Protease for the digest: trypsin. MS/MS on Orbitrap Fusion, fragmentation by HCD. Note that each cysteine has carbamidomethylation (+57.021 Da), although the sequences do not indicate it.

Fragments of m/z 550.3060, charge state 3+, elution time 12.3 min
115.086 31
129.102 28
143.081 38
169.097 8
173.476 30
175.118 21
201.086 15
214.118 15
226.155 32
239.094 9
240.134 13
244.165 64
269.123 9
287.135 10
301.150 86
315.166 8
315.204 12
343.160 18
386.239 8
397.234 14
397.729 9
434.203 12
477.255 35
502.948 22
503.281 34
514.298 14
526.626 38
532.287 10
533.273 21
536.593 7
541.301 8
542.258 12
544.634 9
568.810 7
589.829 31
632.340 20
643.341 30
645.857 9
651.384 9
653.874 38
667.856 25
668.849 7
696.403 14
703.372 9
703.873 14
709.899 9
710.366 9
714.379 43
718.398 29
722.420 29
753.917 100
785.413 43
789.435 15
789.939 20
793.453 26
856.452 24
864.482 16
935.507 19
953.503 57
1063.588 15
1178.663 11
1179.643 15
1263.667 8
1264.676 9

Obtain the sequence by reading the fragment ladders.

Precursor: m/z 550.3060; charge: 3+; neutral mass: 1647.896 Da.

y series (read from the C-terminus; start 19.018, water plus a proton):
y2 244.165: +225.147 = a mass that would fit K + P
y3 315.204: +71.039 = A
y4 386.239: +71.035 = A
y5 514.298: +128.059 = Q
y6 643.341: +129.043 = E
y7 714.379: +71.038 = A
y8 785.413: +71.034 = A
y9 856.452: +71.039 = A
y10 953.503: +97.051 = P
MH+ - last y ion: 695.40 = a gap that this step does not resolve

b series, reading in from the N-terminus, initial value a proton (1.007):
b2 143.081: +142.074 = tentatively A + A
b3 214.118: +71.037 = A
b4 343.160: +129.042 = E
b ion 696.403: +353.243 = a gap that this step does not resolve
b ion 793.453: +97.050 = P
b ion 1263.667: +470.214 = a gap that this step does not resolve

Putting the steps together: [142.074]AE[353.243]PAAAEQAA[225.147]. This is not a full sequence.

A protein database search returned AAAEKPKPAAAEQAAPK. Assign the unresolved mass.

142.074 = AA (calculated 142.074)
353.243 = KPK (calculated 353.243)
225.147 = PK (calculated 225.148)
Peptide mass: 1647.894 Da (calculated).

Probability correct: 99%
Annotated peaks:
| m/z | ion |
|---|---|
| 115.09 | a2 |
| 129.10 | y1-H2O |
| 143.08 | b2 |
| 169.10 | int. PA |
| 201.09 | int. AE |
| 214.12 | b3 |
| 226.16 | y2-H2O |
| 240.13 | int. PAA |
| 244.17 | y2 |
| 315.17 | a4 |
| 315.20 | y3 |
| 343.16 | b4 |
| 386.24 | y4 |
| 397.23 | b8^2 |
| 477.26 | y10^2 |
| 502.95 | y15^3 |
| 503.28 | y15^3+i |
| 514.30 | y5 |
| 526.63 | y16^3 |
| 541.30 | y11^2 |
| 544.63 | precursor-NH3^3 |
| 589.83 | y12^2 |
| 632.34 | b13^2 |
| 643.34 | y6 |
| 653.87 | y13^2 |
| 667.86 | b14^2 |
| 696.40 | b7 |
| 703.37 | b15^2 |
| 703.87 | b15^2+i |
| 714.38 | y7 |
| 718.40 | y14^2 |
| 753.92 | y15^2 |
| 785.41 | y8 |
| 789.44 | y16^2 |
| 789.94 | y16^2+i |
| 793.45 | b8 |
| 856.45 | y9 |
| 953.50 | y10 |
| 1063.59 | y11-H2O |
| 1263.67 | b13 |
| 1264.68 | b13+i |